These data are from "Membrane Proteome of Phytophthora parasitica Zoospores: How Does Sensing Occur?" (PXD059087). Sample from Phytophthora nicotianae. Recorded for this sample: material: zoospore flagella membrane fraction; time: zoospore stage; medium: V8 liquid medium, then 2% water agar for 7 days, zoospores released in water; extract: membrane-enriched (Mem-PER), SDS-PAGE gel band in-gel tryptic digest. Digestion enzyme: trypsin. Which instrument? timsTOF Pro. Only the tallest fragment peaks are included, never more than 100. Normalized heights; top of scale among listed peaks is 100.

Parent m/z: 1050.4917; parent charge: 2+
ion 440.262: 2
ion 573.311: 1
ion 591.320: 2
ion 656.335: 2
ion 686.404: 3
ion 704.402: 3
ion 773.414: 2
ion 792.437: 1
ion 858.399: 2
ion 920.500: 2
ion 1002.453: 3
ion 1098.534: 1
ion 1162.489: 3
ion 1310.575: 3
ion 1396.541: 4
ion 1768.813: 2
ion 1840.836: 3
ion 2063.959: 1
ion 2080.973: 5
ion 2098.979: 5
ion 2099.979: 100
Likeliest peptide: FLATSALSFC(cam)GSSDSEPAPR (prob. 90%)
PTMs: carbamidomethylation on C10
Formula: C90H138N24O32S
Calculated mass: 2098.9630 Da
Precursor error: +2.8 ppm
Intensity explained: 84%
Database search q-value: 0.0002
Cleavage: one end was not made by the enzyme
What each peak is: 2099.979 [precursor+], 704.402 [b_7+], 1002.453 [y_10+], 1162.489 [y_11+], 656.335 [y_6+], 440.262 [y_4+], 858.399 [y_8+], 920.500 [b_9-H2O+], 1768.813 [y_17+], 591.320 [b_6+], 773.414 [b_8-H2O+], 573.311 [b_6-H2O+], 1098.534 [b_10+]